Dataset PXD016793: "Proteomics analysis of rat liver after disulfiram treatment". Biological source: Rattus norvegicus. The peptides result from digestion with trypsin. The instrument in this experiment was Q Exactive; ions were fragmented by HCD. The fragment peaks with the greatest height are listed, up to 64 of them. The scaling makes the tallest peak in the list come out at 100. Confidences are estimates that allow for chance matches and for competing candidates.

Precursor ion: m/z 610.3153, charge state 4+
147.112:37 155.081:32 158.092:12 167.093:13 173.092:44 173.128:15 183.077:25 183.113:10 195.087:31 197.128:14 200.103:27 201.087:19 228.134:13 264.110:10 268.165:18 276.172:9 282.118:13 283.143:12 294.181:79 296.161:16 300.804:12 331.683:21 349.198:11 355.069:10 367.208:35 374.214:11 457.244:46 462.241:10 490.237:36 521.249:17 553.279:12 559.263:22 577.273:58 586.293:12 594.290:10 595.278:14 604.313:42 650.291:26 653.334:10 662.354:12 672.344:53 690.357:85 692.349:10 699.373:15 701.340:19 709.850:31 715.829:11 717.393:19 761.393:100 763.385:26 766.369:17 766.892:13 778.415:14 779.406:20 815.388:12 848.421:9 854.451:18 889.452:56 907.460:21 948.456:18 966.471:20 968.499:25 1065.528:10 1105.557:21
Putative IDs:
1. EALGHSIAQLNAQHNHIFYFK	toss-up
2. EALGHSIAQLNAQHNHLFYFK	toss-up
Neutral mass: 2437.232 Da
Peak assignments for the first candidate:
147.11 → y1
294.18 → y2
457.24 → y3
604.31 → y4
717.39 → y5
854.45 → y6
968.50 → y7
1105.56 → y8
553.28 → y8++
709.85 → y11++
201.09 → b2
595.28 → b6
779.41 → b8
907.46 → b9
276.17 → y2-H2O
701.34 → y11-NH3++
183.08 → b2-H2O
296.16 → b3-H2O
490.24 → b5-H2O
577.27 → b6-H2O
690.36 → b7-H2O
761.39 → b8-H2O
889.45 → b9-H2O
173.09 → a2
167.09 → int. GH-CO
195.09 → int. GH
200.10 → int. AQ
228.13 → int. LN
264.11 → int. GHS-H2O
282.12 → int. GHS
Likely also present: LDTHPAMVTVLEM(ox)GAAR (3+), giving y4 374.21, y5 521.25, y6 650.29, b9 966.47